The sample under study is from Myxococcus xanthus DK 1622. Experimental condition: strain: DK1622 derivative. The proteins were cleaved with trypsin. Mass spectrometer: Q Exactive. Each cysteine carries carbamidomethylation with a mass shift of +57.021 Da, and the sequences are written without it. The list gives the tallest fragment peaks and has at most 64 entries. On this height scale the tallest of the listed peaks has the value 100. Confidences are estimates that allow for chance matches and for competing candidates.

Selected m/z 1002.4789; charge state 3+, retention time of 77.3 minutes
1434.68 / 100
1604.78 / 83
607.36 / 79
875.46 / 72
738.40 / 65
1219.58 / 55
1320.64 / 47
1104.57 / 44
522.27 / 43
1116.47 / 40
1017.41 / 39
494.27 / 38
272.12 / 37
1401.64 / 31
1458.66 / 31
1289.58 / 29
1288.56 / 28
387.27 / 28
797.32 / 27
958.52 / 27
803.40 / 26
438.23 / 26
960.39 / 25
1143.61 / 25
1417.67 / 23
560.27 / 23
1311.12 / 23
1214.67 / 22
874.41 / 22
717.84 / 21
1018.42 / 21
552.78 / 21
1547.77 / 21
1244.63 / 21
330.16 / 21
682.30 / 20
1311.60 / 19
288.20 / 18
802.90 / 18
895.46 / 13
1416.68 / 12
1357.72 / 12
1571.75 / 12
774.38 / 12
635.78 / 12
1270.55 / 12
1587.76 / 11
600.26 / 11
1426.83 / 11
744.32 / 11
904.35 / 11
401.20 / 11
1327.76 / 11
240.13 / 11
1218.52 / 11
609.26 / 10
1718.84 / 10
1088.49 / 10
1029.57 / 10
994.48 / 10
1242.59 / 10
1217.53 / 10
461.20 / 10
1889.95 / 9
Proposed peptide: GDVLHCDYGVTALGLNTDTQHMGYVLR (firm)
Modified residues: only the fixed ones; Chemical formula: C129H201N37O42S2; Explained intensity: 77%; Cleavages seen: 21 of 26; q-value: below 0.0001; Residues the ladder does not order: G1-V3, T19-Q20, G23-Y24, L26-R27
What each peak is: [(288.20, "y2"), (387.27, "y3"), (607.36, "y5"), (738.40, "y6"), (875.46, "y7"), (438.23, "y7++"), (1104.57, "y9"), (552.78, "y9++"), (1219.58, "y10"), (1320.64, "y11"), (1434.68, "y12"), (717.84, "y12++"), (1547.77, "y13"), (774.38, "y13++"), (1604.78, "y14"), (802.90, "y14++"), (1889.95, "y17"), (1242.59, "y22++"), (1311.12, "y23++"), (272.12, "b3"), (522.27, "b5"), (682.30, "b6"), (797.32, "b7"), (960.39, "b8"), (1017.41, "b9"), (1116.47, "b10"), (1217.53, "b11"), (609.26, "b11++"), (1288.56, "b12"), (1401.64, "b13"), (1458.66, "b14"), (1571.75, "b15"), (1416.68, "y12-H2O"), (1417.67, "y12-NH3"), (1587.76, "y14-NH3"), (600.26, "b11-H2O++"), (1270.55, "b12-H2O"), (635.78, "b12-H2O++"), (494.27, "a5"), (1088.49, "a10"), (803.40, "y14++ 13C")]